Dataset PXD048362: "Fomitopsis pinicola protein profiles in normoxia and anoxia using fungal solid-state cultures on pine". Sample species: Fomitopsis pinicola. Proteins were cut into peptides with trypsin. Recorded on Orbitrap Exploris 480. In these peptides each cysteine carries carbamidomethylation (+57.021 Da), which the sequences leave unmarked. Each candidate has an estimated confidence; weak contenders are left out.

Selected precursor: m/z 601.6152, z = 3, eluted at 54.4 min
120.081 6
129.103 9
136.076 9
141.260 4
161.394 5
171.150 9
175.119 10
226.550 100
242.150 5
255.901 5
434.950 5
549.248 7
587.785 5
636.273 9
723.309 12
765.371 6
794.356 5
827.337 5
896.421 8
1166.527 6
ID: VVDWHAGMLASSGGMER 0.99
Mods: none
Formula: C76H119N23O24S2
Calculated mass: 1801.8240 Da
Error: -0.1 ppm
Share of listed intensity explained: 32%
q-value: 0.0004
From protein: Transcription factor (FOMPIDRAFT_1038218, S8DUM3)
Precursor neutral mass: 1801.824 Da
Residues the ladder does not order: V1-H5, A6-G7, G13-E16
Fragment annotation: {"175.119": "y(1)", "549.248": "y(5)", "636.273": "y(6)", "723.309": "y(7)", "794.356": "y(8)", "1166.527": "y(12)", "765.371": "b(7)", "896.421": "b(8)", "171.150": "a(2)"}